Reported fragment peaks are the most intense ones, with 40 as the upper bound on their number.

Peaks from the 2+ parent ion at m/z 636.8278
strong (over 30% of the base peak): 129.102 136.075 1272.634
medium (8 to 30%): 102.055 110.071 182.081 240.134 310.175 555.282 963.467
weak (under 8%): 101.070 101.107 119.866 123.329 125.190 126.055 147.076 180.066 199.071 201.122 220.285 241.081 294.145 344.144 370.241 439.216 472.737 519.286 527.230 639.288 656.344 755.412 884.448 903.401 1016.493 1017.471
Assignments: 182.081 (y1 +Y) | 310.175 (y2 +K) | 439.216 (y3 +E) | 639.288 (y5 +AE) | 903.401 (y7 +YT) | 1016.493 (y8 +I) | 370.241 (b3 +KQI) | 963.467 (b8) | 240.134 (b2-NH3) | 101.107 (a1) | 1272.634 (precursor) | 101.070 (immonium Q) | 102.055 (immonium E) | 136.075 (immonium Y)
Interpretation: KQIYTAEEKY
Posterior probability: 0.99
Modified residues: none
Formula: C58H89N13O19
Mass error: +1.0 ppm
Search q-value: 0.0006
From protein: Structural maintenance of chromosomes protein 5 (SMC5, Q8IY18)
Position in protein: 610-619
Protein's organism: Homo sapiens
Precursor neutral mass: 1271.641 Da

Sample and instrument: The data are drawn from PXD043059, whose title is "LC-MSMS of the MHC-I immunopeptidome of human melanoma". The sample derives from Homo sapiens. Experimental condition: extract: MHC class I immunoprecipitated peptides. The peptides went into the measurement without being digested by a protease. Run on orbitrap.